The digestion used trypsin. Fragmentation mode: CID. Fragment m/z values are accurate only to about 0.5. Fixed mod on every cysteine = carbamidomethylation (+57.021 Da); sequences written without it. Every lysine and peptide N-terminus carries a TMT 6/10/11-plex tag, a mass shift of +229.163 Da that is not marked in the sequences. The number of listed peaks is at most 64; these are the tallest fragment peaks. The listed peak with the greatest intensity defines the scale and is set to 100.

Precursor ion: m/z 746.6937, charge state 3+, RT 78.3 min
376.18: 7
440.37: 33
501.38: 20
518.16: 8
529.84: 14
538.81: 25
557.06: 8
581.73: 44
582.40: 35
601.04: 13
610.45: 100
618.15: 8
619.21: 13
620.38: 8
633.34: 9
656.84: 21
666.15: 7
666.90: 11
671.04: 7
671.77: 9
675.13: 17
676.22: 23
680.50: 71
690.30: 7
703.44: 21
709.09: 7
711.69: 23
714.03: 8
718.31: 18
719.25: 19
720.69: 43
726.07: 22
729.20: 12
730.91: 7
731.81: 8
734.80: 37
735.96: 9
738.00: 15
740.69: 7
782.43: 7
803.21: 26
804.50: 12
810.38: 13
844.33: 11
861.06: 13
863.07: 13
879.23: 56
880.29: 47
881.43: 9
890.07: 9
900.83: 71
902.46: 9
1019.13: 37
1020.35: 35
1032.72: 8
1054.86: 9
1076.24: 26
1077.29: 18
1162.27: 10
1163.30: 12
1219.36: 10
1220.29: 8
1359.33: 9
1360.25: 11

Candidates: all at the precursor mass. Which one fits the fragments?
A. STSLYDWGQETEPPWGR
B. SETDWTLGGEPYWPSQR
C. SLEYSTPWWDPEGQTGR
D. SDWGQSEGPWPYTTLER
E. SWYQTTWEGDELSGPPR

The answer is D.

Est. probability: 0.99
Peaks accounted for: y10(2+) 610.45; b10(2+) 680.50; y7 879.23; y9(2+) 581.73; b7 1019.13; y7(2+) 440.37; b5 803.21; b8 1076.24; b8(2+) 538.81; b8+i 1077.29; y12(2+) 718.31; b4 675.13; y5 619.21; b12(2+) 810.38; b11(2+) 729.20; y9 1162.27; y10 1219.36; b10 1359.33; b14-18(2+) 902.46; b3 618.15; y4 518.16; y10+i 1220.29; y12-18(2+) 709.09; p-18(3+) 740.69; b10-18(2+) 671.04; y13(2+) 782.43